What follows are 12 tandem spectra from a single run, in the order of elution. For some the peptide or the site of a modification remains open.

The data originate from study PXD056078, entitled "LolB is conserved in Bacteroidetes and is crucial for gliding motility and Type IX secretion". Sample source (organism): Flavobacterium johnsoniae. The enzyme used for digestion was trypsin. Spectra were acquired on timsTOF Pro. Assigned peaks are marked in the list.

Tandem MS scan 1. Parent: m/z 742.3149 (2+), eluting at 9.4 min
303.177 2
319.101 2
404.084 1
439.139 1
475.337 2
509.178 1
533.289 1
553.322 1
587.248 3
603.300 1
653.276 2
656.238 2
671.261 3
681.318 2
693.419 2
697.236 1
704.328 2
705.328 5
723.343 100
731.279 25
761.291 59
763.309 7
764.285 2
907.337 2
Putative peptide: no confident match
Precursor neutral mass: 1482.615 Da

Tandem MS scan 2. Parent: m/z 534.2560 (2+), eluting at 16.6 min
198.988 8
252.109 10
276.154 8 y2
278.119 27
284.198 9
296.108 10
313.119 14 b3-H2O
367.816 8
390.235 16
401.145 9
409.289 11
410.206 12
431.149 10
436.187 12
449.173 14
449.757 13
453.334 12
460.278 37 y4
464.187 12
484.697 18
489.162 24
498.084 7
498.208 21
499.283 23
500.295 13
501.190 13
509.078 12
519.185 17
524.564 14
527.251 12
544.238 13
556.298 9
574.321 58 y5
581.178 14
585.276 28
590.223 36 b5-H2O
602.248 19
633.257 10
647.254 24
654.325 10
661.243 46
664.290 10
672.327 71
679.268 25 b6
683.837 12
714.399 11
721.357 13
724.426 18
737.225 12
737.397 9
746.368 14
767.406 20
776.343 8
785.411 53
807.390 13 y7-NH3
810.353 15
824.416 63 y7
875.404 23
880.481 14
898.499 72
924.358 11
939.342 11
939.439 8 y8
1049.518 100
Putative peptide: QDSYNALEK, secure, 99%
PTMs: none | Explained intensity: 20% | Cleavages seen: 6 of 8 | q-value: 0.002 | Precursor neutral mass: 1066.497 Da

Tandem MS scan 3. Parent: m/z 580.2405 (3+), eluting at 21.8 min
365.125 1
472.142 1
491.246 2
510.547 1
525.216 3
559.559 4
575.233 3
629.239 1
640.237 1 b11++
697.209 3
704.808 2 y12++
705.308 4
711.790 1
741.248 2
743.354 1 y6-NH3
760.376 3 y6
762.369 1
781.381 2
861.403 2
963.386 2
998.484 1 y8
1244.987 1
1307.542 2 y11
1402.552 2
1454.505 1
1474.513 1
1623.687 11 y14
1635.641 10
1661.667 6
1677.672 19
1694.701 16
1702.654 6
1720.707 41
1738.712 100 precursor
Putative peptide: DNTTGVDHTWNGVER and a calcium ion in place of two protons (+37.947 Da), position not fixed by the fragments, uncertain, 40%
Precursor neutral mass: 1737.700 Da

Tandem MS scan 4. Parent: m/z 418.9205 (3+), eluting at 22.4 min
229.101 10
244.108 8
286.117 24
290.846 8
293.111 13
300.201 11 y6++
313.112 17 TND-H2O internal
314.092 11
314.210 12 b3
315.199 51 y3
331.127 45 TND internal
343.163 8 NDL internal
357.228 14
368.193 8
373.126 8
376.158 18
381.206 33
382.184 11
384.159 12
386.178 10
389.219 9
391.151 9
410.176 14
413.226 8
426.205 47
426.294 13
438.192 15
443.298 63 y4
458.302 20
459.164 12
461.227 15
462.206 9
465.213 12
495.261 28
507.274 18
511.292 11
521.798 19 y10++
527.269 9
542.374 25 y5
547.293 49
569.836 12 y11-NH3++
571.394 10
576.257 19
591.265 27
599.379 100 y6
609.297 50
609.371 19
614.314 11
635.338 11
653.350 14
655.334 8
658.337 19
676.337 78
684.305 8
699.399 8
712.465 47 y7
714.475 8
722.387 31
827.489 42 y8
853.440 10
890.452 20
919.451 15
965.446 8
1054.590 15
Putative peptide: VLTNDLGVKPAK, favoured, 75%
Precursor neutral mass: 1253.740 Da

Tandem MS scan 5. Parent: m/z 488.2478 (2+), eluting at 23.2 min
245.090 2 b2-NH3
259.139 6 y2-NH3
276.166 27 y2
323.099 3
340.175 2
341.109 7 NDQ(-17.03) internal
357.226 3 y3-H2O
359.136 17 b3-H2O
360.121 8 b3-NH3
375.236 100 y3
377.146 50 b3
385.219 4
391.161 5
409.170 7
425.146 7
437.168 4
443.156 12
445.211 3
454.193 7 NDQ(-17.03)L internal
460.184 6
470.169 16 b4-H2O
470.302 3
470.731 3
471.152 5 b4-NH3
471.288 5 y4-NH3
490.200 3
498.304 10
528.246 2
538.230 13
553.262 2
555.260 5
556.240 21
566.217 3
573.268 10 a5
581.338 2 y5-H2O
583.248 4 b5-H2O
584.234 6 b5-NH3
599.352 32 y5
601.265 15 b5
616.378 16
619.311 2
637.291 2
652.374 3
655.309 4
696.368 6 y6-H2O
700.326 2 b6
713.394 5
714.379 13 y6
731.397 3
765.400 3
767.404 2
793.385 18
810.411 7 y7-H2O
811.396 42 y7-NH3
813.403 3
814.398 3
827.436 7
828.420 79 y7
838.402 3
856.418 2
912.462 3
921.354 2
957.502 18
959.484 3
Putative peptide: FNDQ(-17.03)LVTR, uncertain, 45%; or FN(-17.03)DQLVTR, outside chance, 25%
Precursor neutral mass: 974.481 Da

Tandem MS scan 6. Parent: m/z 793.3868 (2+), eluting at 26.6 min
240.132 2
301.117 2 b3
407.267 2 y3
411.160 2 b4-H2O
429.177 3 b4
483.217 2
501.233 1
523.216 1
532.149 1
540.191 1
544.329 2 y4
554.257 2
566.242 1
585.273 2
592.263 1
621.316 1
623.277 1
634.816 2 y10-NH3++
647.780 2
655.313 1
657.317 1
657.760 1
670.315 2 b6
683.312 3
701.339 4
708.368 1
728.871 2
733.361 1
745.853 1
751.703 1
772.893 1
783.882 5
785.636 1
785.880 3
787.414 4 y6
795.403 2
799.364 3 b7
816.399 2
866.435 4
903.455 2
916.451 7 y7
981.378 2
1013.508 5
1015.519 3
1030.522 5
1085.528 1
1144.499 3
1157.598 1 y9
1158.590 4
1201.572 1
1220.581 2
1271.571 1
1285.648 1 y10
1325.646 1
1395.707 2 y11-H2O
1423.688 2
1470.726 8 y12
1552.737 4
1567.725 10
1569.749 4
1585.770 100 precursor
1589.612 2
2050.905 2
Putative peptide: N(+0.98)GQQQIENEHIFK, probable, 95%
PTMs: deamidation on N1 | Explained intensity: 56% | Cleavages seen: 7 of 12 | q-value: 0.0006 | Precursor neutral mass: 1584.759 Da

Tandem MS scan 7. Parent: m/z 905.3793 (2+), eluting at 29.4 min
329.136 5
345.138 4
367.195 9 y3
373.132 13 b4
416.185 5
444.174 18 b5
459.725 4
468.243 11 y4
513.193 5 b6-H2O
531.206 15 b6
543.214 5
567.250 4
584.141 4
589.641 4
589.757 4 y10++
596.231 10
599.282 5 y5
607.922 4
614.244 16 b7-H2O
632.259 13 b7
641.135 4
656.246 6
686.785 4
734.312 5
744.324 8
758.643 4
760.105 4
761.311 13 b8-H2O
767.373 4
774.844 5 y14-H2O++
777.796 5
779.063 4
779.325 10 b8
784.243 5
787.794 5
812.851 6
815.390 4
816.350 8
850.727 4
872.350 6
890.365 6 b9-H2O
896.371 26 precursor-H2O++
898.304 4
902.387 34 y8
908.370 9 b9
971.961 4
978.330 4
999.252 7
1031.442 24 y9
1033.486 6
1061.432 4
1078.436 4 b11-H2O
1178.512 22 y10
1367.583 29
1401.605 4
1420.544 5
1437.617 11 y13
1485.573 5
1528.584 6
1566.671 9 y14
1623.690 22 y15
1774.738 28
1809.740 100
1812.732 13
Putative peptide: DAGEASTFESTDMTGYK, secure, 99%
PTMs: none | Explained intensity: 46% | Cleavages seen: 11 of 16 | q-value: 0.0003 | Precursor neutral mass: 1808.744 Da

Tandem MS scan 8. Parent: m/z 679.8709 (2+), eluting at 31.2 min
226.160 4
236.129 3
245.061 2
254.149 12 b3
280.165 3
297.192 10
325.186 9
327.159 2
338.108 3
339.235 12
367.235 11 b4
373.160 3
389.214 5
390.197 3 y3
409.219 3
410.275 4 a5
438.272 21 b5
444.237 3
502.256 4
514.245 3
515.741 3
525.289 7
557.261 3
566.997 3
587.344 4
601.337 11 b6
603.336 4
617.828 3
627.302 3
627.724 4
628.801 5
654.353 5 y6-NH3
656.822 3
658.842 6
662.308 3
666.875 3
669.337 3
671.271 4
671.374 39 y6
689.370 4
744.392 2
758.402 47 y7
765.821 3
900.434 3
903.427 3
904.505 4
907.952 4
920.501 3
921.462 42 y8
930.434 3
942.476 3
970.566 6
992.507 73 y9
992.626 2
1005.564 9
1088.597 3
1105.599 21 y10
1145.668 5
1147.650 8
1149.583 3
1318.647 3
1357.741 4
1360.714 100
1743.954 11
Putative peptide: GPVIAYSPAIQN(+0.98)K, favoured, 70%; or GPVIAYSPAIQ(+0.98)NK, outside chance, 25%
Precursor neutral mass: 1357.727 Da

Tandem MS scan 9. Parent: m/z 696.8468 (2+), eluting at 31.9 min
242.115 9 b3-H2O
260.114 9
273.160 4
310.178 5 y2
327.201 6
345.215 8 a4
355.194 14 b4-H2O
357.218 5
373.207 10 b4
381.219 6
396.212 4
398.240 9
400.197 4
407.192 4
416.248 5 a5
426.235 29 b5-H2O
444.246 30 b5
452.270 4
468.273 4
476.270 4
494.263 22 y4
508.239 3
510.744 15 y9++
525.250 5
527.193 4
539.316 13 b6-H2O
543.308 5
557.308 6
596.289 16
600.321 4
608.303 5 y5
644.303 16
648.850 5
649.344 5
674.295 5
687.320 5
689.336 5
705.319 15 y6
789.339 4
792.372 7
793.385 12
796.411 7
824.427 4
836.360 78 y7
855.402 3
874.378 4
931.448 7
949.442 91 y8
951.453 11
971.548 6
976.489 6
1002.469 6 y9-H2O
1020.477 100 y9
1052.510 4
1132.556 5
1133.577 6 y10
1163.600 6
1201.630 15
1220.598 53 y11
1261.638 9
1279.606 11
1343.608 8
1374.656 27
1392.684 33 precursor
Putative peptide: TASLAIMN(-17.03)NPSYK, favoured, 70%
Precursor neutral mass: 1391.679 Da

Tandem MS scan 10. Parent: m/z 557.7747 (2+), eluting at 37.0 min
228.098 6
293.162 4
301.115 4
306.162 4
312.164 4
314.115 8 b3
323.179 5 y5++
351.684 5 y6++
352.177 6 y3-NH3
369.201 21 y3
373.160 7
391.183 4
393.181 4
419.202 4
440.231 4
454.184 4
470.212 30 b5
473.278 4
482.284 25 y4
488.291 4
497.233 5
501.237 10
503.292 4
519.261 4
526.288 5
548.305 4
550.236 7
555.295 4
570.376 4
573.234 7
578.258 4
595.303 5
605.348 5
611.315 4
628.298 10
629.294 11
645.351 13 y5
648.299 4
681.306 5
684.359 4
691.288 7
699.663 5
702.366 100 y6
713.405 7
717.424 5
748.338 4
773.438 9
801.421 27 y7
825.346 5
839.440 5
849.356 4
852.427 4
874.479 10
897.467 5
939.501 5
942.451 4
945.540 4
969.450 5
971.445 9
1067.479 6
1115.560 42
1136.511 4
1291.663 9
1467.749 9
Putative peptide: C(+39.99)GIVGYIGHR, uncertain, 55%
Precursor neutral mass: 1113.535 Da

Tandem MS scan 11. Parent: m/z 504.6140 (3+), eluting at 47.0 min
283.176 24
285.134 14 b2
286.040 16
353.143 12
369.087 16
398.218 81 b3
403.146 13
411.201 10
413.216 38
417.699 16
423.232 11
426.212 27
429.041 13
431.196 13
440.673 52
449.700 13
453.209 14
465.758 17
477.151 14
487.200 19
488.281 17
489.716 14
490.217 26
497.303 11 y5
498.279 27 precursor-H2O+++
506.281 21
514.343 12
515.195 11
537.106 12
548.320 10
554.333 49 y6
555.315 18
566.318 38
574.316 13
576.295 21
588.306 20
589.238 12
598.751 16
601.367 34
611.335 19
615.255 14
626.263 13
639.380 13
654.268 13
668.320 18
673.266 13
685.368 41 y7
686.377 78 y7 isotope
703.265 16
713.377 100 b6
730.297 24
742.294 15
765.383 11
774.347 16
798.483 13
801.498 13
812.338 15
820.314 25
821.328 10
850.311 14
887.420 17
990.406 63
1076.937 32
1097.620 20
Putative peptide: FHIPAFIMGPGVPK at M+1, secure, 99%
PTMs: none | Explained intensity: 28% | Cleavages seen: 6 of 13 | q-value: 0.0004 | Precursor neutral mass: 1510.820 Da (M+1 peak)

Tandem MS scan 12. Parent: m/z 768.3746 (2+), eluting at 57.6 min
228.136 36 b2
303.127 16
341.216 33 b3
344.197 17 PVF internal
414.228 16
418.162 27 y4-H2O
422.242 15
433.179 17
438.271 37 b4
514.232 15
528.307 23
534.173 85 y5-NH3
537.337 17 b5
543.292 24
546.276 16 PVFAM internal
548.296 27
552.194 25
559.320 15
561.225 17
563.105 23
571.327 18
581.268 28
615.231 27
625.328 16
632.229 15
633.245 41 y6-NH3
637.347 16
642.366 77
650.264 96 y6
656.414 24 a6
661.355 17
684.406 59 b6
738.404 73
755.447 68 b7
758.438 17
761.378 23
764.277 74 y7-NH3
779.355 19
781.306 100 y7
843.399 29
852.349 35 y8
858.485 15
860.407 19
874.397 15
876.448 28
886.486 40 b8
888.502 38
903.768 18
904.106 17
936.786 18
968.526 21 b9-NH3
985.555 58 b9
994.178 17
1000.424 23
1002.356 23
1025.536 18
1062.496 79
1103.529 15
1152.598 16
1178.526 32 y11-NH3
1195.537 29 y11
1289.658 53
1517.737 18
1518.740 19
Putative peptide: LNIPVFAMVDTNSD, secure, 99%
PTMs: none | Explained intensity: 47% | Cleavages seen: 8 of 13 | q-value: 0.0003 | Precursor neutral mass: 1534.735 Da